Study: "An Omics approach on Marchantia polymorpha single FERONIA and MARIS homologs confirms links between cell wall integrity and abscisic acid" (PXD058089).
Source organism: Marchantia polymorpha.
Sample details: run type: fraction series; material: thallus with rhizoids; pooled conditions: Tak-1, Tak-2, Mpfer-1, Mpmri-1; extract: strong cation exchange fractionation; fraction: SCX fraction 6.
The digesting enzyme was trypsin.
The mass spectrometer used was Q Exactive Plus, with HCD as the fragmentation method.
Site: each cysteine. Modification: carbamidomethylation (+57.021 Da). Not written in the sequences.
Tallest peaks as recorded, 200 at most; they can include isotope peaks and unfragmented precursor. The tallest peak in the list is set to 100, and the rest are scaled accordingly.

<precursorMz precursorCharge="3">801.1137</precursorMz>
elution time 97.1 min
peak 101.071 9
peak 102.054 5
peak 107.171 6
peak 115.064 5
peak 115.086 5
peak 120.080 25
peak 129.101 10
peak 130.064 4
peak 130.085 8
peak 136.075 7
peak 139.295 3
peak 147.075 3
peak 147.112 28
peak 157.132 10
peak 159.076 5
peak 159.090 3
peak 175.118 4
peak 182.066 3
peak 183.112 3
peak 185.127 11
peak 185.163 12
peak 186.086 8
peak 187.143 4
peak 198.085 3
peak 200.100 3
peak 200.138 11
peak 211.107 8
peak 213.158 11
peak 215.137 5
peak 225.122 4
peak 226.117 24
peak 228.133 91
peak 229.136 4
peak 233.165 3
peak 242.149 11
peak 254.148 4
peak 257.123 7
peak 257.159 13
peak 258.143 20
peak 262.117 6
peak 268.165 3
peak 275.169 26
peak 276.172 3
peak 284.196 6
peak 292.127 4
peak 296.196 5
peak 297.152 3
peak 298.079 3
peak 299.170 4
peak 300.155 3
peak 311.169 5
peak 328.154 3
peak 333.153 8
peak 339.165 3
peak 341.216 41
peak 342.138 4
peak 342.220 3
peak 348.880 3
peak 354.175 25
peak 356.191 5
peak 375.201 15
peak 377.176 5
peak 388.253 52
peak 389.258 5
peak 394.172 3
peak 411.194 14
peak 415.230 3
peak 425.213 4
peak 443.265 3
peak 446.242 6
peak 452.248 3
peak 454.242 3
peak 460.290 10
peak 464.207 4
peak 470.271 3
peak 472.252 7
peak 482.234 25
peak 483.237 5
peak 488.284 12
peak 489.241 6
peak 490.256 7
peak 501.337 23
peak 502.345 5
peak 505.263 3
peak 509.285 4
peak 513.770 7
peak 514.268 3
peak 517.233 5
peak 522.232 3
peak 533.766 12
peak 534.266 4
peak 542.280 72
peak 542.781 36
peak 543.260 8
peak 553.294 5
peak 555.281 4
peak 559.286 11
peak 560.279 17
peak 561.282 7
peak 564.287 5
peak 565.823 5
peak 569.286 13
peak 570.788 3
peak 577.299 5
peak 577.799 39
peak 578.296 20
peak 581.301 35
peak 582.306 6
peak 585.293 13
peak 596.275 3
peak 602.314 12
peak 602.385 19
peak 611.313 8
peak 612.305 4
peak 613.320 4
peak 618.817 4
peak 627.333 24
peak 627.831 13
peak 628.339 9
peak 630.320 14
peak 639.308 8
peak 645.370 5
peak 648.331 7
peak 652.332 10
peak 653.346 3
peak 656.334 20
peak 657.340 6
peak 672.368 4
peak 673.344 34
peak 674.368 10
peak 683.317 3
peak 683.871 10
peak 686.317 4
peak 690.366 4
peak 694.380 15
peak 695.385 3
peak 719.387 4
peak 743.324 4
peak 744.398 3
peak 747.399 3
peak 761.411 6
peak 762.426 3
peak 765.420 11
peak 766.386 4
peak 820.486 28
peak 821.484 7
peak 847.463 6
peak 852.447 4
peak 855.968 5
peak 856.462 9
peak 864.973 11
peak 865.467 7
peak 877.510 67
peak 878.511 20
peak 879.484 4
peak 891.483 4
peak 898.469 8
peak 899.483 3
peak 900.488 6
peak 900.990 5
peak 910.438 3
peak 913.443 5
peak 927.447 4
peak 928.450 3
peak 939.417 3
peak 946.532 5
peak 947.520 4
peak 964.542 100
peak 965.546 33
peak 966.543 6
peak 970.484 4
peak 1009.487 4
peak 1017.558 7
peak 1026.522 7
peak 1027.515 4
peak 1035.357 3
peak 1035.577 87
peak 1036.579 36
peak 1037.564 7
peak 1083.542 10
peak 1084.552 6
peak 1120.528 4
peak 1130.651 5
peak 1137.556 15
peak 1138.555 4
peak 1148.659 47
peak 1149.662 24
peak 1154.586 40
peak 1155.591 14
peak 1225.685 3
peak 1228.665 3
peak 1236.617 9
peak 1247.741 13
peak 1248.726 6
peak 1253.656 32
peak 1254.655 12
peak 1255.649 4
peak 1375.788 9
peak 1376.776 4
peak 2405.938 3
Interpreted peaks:
- y1 +K, 147.112
- y2 +Q, 275.169
- y3 +I, 388.253
- y4 +I, 501.337
- y5 +T, 602.385
- y7 +FA, 820.486
- y8 +G, 877.510
- y9 +S, 964.542
- y10 +A, 1035.577
- y11 +I, 1148.659
- y14 +GAV, 1375.788
- y17^2+ +PQQ, 864.973
- b2 +IN, 228.133
- b3 +I, 341.216
- b4 +F, 488.284
- b8, 898.469
- b9 +Q, 1026.522
- b10 +G, 1083.542
- b11 +A, 1154.586
- b12 +V, 1253.656
- y1-18, 129.101
- y1-17, 130.085
- y2-18, 257.159
- y2-17, 258.143
- y9-18, 946.532
- y9-17, 947.520
- y10-18, 1017.558
- y10-18^2+, 509.285
- y11-18, 1130.651
- y11-18^2+, 565.823
- y17-18^2+, 855.968
- y17-17^2+, 856.462
- b2-17, 211.107
- b4-18, 470.271
- b5-17, 585.293
- b6-17, 656.334
- b11-17, 1137.556
- b12-17, 1236.617
- a2, 200.138
- a4, 460.290
- internal IA-28, 157.132
- internal AS, 159.076
- internal IA, 185.127
- internal VI-28, 185.163
- internal NA, 186.086
- internal TI-28, 187.143
- internal VI, 213.158
- internal TI, 215.137
- internal PQ, 226.117
- internal IQ, 242.149
- internal QQ, 257.123
- internal FN, 262.117
- internal AVI, 284.196
- internal SGF, 292.127
- internal APQ, 297.152
- internal FNA, 333.153
- internal PQQ, 354.175
- internal QGAV, 356.191
- internal NIF, 375.201
- internal GFAT, 377.176
- internal NAPQ, 411.194
- internal APQQ, 425.213
- internal PQQGA, 482.234
- internal NIFN, 489.241
- internal PQQGAV, 581.301
- immonium Q, 101.071
- immonium F, 120.080
- b2 isotope, 229.136
- y2 isotope, 276.172
- b3 isotope, 342.220
- y3 isotope, 389.258
- internal PQQGA isotope, 483.237
- y4 isotope, 502.345
- internal PQQGAV isotope, 582.306
- b6-17 isotope, 657.340
- y7 isotope, 821.484
- y8 isotope, 878.511
- y9 isotope, 965.546
- y9 2nd isotope, 966.543
- y10 isotope, 1036.579
- b10 isotope, 1084.552
- b11-17 isotope, 1138.555
- y11 isotope, 1149.662
- b11 isotope, 1155.591
- b12 isotope, 1254.655
- b12 2nd isotope, 1255.649
Best candidate: INIFNAPQQGAVIASGFATIIQK
Conf.: 0.99
PTMs: none
Calculated monoisotopic mass: 2400.3165 Da
Explained intensity: 64%
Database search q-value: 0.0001
Neutral mass: 2400.319 Da